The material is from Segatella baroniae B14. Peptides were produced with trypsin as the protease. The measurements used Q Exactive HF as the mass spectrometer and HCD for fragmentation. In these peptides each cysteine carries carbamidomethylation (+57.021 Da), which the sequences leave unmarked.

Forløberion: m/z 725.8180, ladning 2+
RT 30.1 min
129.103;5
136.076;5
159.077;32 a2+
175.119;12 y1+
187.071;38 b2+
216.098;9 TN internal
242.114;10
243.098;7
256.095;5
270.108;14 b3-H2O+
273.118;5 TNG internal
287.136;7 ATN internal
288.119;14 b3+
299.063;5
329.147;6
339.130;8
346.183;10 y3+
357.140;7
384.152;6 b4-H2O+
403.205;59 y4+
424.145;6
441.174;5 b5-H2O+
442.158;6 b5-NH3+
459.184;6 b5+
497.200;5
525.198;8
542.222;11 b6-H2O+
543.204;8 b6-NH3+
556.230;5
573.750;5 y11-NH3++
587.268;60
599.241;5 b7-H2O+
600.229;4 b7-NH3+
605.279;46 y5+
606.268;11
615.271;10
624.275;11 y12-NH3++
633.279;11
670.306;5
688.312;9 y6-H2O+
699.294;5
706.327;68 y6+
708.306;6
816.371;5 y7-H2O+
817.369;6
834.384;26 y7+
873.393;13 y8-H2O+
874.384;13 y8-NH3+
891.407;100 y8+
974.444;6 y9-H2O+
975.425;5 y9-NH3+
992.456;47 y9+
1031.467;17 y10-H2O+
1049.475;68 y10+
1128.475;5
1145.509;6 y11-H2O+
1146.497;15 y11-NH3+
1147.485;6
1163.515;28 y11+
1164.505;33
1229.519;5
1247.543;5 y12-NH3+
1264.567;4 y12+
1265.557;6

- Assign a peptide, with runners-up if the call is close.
  DATNGTGQTW(+15.99)GGNR
Match probability: 90%

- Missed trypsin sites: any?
  Zero missed sites.

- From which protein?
  Outer membrane protein (PBR_0331, D8DXY2), residues 324 to 337.

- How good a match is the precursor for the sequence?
  Error in ppm: -1.3 (calculated m/z 725.8189).